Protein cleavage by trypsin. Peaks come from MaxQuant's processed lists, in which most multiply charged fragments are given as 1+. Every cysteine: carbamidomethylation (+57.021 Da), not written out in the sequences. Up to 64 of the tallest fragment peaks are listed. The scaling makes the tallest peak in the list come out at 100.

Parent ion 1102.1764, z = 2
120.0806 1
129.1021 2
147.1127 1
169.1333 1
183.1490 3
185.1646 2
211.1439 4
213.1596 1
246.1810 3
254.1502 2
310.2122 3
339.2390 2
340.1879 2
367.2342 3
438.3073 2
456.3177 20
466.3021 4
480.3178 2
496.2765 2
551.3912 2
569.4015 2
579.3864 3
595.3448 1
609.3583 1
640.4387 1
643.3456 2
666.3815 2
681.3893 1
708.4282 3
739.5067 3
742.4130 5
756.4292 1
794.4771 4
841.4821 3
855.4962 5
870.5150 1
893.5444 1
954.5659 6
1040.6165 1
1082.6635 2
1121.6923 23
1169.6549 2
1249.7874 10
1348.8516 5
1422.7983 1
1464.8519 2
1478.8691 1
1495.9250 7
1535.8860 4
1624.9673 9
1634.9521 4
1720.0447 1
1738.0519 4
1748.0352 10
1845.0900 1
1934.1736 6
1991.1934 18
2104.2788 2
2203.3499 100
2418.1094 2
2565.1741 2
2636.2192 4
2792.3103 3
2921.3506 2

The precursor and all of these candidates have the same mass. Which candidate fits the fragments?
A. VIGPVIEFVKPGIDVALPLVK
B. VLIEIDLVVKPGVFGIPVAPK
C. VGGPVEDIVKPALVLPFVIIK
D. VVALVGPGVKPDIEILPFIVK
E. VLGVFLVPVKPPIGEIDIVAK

A, VIGPVIEFVKPGIDVALPLVK.

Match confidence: confident
Ion assignments:
  120.0806 immonium F
  129.1021 y(1)-H2O
  147.1127 y(1)
  183.1490 int. LP-CO
  185.1646 a(2)
  211.1439 int. LP
  213.1596 b(2)
  246.1810 y(2)
  254.1502 int. GPV
  310.2122 int. PVI
  339.2390 a(4)
  367.2342 b(4)
  438.3073 y(4)-H2O
  456.3177 y(4)
  466.3021 b(5)
  551.3912 a(6)
  569.4015 y(5)
  579.3864 b(6)
  640.4387 y(6)
  708.4282 b(7)
  739.5067 y(7)
  855.4962 b(8)
  954.5659 b(9)
  1082.6635 b(10)
  1121.6923 y(11)
  1249.7874 y(12)
  1348.8516 y(13)
  1464.8519 b(14)
  1495.9250 y(14)
  1624.9673 y(15)
  1634.9521 b(16)
  1720.0447 y(16)-H2O
  1738.0519 y(16)
  1748.0352 b(17)
  1845.0900 b(18)
  1934.1736 y(18)
  1991.1934 y(19)
  2104.2788 y(20)
  2203.3499 precursor